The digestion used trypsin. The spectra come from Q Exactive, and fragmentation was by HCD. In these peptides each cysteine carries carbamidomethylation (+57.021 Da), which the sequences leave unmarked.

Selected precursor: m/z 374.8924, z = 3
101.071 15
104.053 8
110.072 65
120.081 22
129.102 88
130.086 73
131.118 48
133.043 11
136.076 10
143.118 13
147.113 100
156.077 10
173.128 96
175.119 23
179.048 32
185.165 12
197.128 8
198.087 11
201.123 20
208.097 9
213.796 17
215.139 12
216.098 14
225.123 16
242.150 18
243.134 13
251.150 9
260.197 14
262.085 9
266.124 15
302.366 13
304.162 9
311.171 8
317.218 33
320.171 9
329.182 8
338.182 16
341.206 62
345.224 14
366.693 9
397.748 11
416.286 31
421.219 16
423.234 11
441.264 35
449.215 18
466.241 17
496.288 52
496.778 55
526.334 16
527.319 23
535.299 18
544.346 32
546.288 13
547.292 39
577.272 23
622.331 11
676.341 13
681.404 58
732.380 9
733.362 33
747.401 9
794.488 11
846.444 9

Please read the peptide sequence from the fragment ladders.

Taking the precursor at m/z 374.8924 with its charge of 3+, we get a neutral mass of 1121.655 Da.

y-ion ladder, read starting at the C-terminus, from H2O plus a proton (19.018):
y1 147.113: +128.095 = K
y2 260.197: +113.084 = L/I
y3 317.218: +57.021 = G
y4 416.286: +99.068 = V
y5 544.346: +128.060 = Q
y6 681.404: +137.058 = H
y7 794.488: +113.084 = L/I
Between the last y ion and the whole peptide (MH+): 328.17 = residues left unassigned

b series, read from the N-terminus, starting from a proton (1.007):
b2 242.150: +241.143 = perhaps L/I + Q (order unknown)
b3 329.182: +87.032 = S

What the steps support is [gap 241.143]SLHQVGLK; they leave the rest open. Read L as L or I.

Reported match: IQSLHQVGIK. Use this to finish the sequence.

IQ weighs 241.143, for the gap of 241.143.
The peptide's calculated mass is 1121.656 Da.

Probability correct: 0.99
Explained peaks: 101.071 -> Imm-Q, 110.072 -> Imm-H, 129.102 -> y1-H2O, 130.086 -> y1-NH3, 147.113 -> y1, 173.128 -> internal SL-CO, 198.087 -> internal QS-H2O, 201.123 -> internal SL, 216.098 -> internal QS, 225.123 -> b2-NH3, 242.150 -> b2, 251.150 -> internal LH, 260.197 -> y2, 266.124 -> internal HQ, 311.171 -> b3-H2O, 317.218 -> y3, 320.171 -> internal SLH-H2O, 329.182 -> b3, 338.182 -> internal SLH, 341.206 -> y6 2+, 397.748 -> y7 2+, 416.286 -> y4, 423.234 -> b8-H2O 2+, 441.264 -> y8 2+, 466.241 -> internal QSLH, 496.288 -> y9-H2O 2+, 496.778 -> y9-NH3 2+, 527.319 -> y5-NH3, 544.346 -> y5, 681.404 -> y6, 794.488 -> y7, 846.444 -> b8-NH3